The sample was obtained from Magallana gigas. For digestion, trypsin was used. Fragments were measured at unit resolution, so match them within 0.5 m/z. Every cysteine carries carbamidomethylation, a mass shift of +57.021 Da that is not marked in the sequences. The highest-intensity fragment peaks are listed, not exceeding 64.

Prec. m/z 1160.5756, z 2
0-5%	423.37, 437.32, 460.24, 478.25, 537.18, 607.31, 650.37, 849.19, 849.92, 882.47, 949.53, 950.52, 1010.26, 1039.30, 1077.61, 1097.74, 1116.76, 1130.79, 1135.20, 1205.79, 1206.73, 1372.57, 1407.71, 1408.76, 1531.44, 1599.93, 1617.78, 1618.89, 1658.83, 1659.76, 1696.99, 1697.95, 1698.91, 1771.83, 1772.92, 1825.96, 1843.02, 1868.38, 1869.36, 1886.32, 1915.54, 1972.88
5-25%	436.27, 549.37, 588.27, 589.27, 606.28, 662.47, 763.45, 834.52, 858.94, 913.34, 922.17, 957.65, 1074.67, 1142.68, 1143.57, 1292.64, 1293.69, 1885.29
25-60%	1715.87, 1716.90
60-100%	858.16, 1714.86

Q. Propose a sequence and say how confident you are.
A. ATAYAQPPLDSQQDATLISSSR, 99%

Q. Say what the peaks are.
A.
- 436.27: y(4)
- 437.32: y(4) 13C
- 460.24: b(5)-H2O
- 478.25: b(5)
- 549.37: y(5)
- 588.27: b(6)-H2O
- 606.28: b(6)
- 607.31: b(6) 13C
- 662.47: y(6)
- 763.45: y(7)
- 834.52: y(8)
- 858.16: y(16)++
- 913.34: b(9) or y(17)-H2O++
- 922.17: y(17)++
- 949.53: y(9)
- 950.52: y(9) 13C
- 957.65: y(18)++
- 1074.67: y(20)++
- 1077.61: y(10)
- 1292.64: y(12)
- 1293.69: y(12) 13C
- 1407.71: y(13)
- 1408.76: y(13) 13C
- 1617.78: y(15)
- 1658.83: b(16)
- 1659.76: b(16) 13C
- 1696.99: y(16)-H2O
- 1714.86: y(16)
- 1715.87: y(16) 13C
- 1771.83: b(17)
- 1772.92: b(17) 13C
- 1825.96: y(17)-NH3
- 1843.02: y(17)

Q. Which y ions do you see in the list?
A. y4, y5, y6, y7, y8, y9, y10, y12, y13, y15, y16, y17, y18 and y20.